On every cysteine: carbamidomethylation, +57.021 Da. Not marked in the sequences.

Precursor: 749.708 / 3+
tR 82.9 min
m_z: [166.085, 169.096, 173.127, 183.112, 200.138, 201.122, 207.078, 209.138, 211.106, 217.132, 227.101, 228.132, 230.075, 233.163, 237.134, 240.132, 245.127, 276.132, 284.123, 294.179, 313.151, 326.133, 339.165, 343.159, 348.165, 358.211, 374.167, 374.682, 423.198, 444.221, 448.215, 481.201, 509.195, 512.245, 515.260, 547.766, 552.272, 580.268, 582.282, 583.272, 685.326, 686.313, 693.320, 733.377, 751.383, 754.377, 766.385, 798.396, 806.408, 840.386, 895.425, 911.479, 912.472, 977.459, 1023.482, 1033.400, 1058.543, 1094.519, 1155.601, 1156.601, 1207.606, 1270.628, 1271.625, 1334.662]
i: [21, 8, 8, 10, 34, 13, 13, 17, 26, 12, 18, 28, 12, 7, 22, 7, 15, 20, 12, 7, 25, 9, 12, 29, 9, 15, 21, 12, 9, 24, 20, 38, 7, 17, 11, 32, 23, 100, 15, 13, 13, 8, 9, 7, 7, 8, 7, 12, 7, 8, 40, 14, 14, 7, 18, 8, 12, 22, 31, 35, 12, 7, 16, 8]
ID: HVEDVPAFQALGSLNDLQFF
Reliability: very high
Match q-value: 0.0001
Protein match: Zinc-alpha-2-glycoprotein (AZGP1, P25311)
Location: 40-59
Protein's organism: Homo sapiens
Stretches of unproven order: H1-V2, E3-D4, G12-Q18
Peaks accounted for: 166.09 is y1, 313.15 is y2, 237.13 is b2, 481.20 is b4, 580.27 is b5, 339.17 is b6++, 374.68 is b7++, 895.43 is b8, 448.22 is b8++, 1023.48 is b9, 512.25 is b9++, 1094.52 is b10, 547.77 is b10++, 1207.61 is b11, 423.20 is y3-H2O, 1334.66 is y12-H2O, 348.17 is b3-H2O, 209.14 is a2, 552.27 is a5, 343.16 is int LND, 444.22 is int PAFQ, 515.26 is int PAFQA

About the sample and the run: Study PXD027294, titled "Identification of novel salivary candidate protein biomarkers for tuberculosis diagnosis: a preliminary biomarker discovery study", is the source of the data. Species: Homo sapiens. The protein sample was treated with trypsin for digestion. Instrument and fragmentation method: Q Exactive, HCD.